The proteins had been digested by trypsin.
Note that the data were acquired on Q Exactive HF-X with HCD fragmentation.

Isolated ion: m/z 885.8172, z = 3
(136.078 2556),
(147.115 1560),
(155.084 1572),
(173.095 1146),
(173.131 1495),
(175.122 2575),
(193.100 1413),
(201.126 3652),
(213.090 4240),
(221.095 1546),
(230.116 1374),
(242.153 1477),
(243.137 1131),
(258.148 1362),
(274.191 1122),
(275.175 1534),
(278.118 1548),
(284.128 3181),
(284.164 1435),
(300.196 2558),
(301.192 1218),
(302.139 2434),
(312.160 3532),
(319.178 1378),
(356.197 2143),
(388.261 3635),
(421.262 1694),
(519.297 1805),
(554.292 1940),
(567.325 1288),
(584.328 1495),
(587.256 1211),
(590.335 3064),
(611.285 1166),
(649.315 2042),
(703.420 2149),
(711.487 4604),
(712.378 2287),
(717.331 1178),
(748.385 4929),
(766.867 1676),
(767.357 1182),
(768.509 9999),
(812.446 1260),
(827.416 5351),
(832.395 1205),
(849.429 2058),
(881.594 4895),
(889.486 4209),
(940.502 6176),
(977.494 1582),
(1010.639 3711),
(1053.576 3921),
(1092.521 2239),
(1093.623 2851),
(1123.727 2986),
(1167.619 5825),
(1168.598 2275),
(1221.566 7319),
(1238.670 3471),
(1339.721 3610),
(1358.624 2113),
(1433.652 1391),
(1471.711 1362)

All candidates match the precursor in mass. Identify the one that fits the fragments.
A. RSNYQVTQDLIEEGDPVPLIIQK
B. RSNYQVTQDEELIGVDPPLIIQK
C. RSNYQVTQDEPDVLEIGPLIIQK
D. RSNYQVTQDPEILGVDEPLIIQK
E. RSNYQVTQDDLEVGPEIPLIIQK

Answer: C, RSNYQVTQDEPDVLEIGPLIIQK. The b and y ions that match come to 9 for A, 11 for B, 18 for C, 9 for D and 9 for E.

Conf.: 99%
Fragment matches:
mz,ion
136.078,imm Y
147.115,y(1)
258.148,y(2)-NH3
275.175,y(2)
312.160,PDV internal
388.261,y(3)
554.292,PDVLE internal
611.285,b(10)(2+)
649.315,b(5)
711.487,y(6)
717.331,b(12)(2+)
748.385,b(6)
766.867,b(13)(2+)
768.509,y(7)
849.429,b(7)
881.594,y(8)
977.494,b(8)
1010.639,y(9)
1092.521,b(9)
1123.727,y(10)
1221.566,b(10)
1433.652,b(12)
Apparently also in the isolation window: GYIQTLQHAMNDLNYGEIATVSGR (3+), giving y(1) 175.122, b(2) 221.095, y(3) 319.178, y(5) 519.297, y(6) 590.335, y(7) 703.420, y(9) 889.486